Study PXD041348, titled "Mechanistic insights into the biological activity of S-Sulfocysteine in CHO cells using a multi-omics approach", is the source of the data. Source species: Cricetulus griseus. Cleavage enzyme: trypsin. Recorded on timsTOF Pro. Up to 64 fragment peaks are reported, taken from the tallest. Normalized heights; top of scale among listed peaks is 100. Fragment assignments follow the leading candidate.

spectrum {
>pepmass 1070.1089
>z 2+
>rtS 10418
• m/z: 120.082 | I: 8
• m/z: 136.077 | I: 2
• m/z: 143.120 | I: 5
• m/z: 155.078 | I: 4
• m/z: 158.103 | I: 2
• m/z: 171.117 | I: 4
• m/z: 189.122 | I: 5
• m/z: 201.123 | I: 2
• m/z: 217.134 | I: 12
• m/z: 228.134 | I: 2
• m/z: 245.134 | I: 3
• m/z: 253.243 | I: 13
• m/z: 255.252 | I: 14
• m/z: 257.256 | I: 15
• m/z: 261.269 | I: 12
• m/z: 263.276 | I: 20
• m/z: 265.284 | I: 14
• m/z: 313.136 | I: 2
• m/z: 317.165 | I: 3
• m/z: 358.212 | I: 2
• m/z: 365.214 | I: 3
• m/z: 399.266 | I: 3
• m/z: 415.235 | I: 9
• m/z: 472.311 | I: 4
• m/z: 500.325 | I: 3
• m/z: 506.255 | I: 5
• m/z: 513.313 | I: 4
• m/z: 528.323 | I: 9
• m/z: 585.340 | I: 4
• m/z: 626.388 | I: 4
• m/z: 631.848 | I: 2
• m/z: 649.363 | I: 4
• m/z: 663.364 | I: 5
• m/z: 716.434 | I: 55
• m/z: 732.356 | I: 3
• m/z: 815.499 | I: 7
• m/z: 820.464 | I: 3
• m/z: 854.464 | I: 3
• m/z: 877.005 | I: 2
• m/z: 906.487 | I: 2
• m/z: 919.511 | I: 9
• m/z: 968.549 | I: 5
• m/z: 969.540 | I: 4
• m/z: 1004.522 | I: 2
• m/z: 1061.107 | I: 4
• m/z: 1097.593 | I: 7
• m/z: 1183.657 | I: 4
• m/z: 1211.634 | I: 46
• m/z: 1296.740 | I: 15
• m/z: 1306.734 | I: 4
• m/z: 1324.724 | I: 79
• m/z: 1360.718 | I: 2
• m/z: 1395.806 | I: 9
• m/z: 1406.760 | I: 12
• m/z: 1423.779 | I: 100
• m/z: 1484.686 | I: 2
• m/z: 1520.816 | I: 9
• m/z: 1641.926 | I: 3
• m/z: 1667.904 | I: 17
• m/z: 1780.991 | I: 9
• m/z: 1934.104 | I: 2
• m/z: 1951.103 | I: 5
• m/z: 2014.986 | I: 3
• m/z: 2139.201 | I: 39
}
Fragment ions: 120.082 [immonium F], 189.122 [y2], 228.134 [internal-LN], 358.212 [internal-PFL], 415.235 [internal-PFLG], 472.311 [y5], 513.313 [b2], 585.340 [internal-PFLGIG], 626.388 [b3], 716.434 [y7], 815.499 [y8], 919.511 [b14^2+], 968.549 [b6], 1061.107 [precursor-H2O^2+], 1097.593 [b7], 1211.634 [b8], 1324.724 [b9], 1406.760 [b10-NH3], 1423.779 [b10], 1520.816 [b11], 1667.904 [b12], 1780.991 [b13], 1934.104 [b15-NH3], 1951.103 [b15], 2139.201 [precursor]
Proposed sequence: [+304.2071]-AHLNDIENIVPFLGIGL
Probability: 99%
Molecular formula: C93[13C]7H160N22[15N]2O27
Monoisotopic mass: 2138.2060 Da
Precursor error: -1.3 ppm
Explained intensity: 67%
Bonds covered: 12 of 16